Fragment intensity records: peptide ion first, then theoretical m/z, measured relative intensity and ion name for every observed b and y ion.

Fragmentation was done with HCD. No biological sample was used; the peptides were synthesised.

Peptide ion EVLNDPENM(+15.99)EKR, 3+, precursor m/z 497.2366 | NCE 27
152.111	1	y2 2+
175.119	3	y1
229.118	10	b2
290.150	1	y4 2+
303.214	5	y2
342.202	1	b3
347.171	2	y5 2+
411.692	3	y6 2+
432.257	1	y3
456.245	1	b4
460.219	100	y7 2+
517.732	30	y8 2+
574.754	38	y9 2+
579.292	1	y4
631.296	26	y10 2+
680.830	1	y11 2+
693.335	3	y5
822.377	1	y6
919.430	6	y7
1034.457	1	y8
1148.500	1	y9

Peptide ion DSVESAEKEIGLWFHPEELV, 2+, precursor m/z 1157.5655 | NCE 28
302.135	6	b3
360.213	3	y3
431.177	9	b4
518.209	6	b5
586.308	100	y5
589.246	8	b6
718.289	12	b7
723.367	38	y6
798.925	5	y13 2+
846.384	6	b8
863.446	3	y14 2+
864.915	22	b15 2+
870.436	19	y7
898.965	5	y15 2+
913.441	3	b16 2+
942.481	18	y16 2+
975.427	31	b9
977.963	18	b17 2+
1007.002	14	y17 2+
1042.484	44	b18 2+
1056.515	37	y8
1056.536	37	y18 2+
1088.511	31	b10
1099.026	63	b19 2+
1100.052	15	y19 2+
1145.532	5	b11
1169.599	7	y9
1226.620	32	y10
1258.616	14	b12
1339.704	10	y11
1444.695	4	b13
1468.747	7	y12
1728.823	3	b15

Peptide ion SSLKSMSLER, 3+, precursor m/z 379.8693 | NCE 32
175.071	18	b2
175.119	95	y1
209.126	3	y3 2+
304.162	51	y2
416.250	9	b4
417.246	53	y3
417.723	6	b8 2+
425.726	18	y7 2+
482.268	4	y8 2+
503.282	13	b5
504.278	71	y4
525.784	2	y9 2+
634.323	3	b6
635.318	23	y5
722.350	100	y6
850.445	16	y7

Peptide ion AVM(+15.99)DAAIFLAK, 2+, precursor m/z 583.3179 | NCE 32
147.113	28	y1
171.113	67	b2
218.150	29	y2
318.148	20	b3
331.234	29	y3
433.175	10	b4
478.302	65	y4
498.265	29	y9 2+
547.799	15	y10 2+
575.249	7	b6
591.386	43	y5
662.424	55	y6
733.461	59	y7
848.488	100	y8
995.523	99	y9

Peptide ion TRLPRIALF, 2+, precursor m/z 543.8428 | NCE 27
166.086	95	y1
258.156	43	b2
279.170	38	y2
312.701	21	b5 2+
369.243	11	b6 2+
371.240	9	b3
404.761	23	b7 2+
461.303	100	b8 2+
493.319	9	y8 2+
619.393	7	y5
716.445	65	y6
829.529	95	y7

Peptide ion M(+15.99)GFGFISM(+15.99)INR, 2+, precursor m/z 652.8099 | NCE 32
175.119	16	y1
205.064	76	b2
289.162	17	y2
352.133	77	b3
402.246	18	y3
409.154	12	b4
549.281	12	y4
556.222	5	b5
636.313	100	y5
669.307	3	b6
749.397	70	y6
896.466	29	y7
953.487	96	y8
1100.556	19	y9
1157.577	11	y10